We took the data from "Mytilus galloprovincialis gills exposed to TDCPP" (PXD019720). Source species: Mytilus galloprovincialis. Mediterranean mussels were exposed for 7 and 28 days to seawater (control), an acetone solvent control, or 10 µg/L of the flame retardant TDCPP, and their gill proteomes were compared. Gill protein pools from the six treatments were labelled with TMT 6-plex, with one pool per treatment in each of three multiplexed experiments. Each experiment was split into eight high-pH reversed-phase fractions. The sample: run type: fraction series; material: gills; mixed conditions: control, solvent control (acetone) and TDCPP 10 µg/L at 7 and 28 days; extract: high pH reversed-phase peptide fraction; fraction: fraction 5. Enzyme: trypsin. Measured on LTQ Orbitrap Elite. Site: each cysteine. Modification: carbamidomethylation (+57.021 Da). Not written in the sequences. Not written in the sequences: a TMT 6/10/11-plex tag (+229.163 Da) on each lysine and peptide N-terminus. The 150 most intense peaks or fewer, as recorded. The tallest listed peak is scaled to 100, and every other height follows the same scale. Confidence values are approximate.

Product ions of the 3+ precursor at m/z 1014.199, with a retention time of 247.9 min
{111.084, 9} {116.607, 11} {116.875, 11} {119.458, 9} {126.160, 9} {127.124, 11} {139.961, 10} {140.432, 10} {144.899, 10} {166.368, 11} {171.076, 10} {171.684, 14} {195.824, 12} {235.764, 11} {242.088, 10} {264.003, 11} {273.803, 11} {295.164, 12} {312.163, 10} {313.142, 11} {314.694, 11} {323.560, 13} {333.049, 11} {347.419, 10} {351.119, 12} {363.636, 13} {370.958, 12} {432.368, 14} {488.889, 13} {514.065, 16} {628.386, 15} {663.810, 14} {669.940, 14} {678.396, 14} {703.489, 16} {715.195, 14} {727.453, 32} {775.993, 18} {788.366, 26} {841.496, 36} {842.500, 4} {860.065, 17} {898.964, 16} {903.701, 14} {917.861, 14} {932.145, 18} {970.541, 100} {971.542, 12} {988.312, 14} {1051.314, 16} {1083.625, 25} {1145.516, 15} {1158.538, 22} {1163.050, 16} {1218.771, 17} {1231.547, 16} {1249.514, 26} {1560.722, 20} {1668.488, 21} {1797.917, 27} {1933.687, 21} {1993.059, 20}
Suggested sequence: LVGEVNEIAQSIDALTEQLNNAENAR (prob. 90%)
Molecular formula: C125[13C]4H215N36[15N]O47; Calculated mass: 3039.5676 Da; Cleavages seen: 7 of 25; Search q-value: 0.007; Protein's organism: Mytilus galloprovincialis
Labelled peaks: 127.124 is tag reporter | 628.386 is b4 | 727.453 is b5 | 788.366 is y7 | 841.496 is b6 | 842.500 is b6 isotope | 970.541 is b7 | 971.542 is b7 isotope | 1083.625 is b8 | 1158.538 is y10